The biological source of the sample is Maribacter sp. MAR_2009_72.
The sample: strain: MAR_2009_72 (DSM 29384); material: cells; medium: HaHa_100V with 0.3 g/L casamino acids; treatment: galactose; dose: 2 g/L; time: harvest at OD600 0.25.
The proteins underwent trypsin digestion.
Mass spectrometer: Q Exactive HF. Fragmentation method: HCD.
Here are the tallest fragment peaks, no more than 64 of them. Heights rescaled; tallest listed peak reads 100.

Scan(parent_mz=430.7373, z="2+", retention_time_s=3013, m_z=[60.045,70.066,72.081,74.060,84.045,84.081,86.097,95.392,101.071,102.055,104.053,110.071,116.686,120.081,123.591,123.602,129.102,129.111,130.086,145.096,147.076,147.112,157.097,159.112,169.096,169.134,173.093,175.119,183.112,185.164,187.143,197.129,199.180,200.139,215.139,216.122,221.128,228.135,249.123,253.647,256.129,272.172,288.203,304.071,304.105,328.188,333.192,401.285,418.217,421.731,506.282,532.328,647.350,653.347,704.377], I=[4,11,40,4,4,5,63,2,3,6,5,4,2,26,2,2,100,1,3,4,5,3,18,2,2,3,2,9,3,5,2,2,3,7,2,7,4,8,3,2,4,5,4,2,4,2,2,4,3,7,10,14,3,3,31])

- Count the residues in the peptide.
  A total of 8 residues.

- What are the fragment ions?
  imm V 72.08, imm L/I 86.10, imm M 104.05, a2 129.10, b2 157.10, y1 175.12, y2 288.20, y3 401.29, prec-H2O++ 421.73, y4 532.33, y5 647.35, y6 704.38

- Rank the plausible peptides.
  GVGDMLLR
Assignment confidence: 0.99

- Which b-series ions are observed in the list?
  b2.

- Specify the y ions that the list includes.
  y1, y2, y3, y4, y5 and y6.

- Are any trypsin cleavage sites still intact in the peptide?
  Missed sites: 0.

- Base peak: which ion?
  m/z 129.102 is a2: the first 2 residues (GV), charge 1+, minus CO.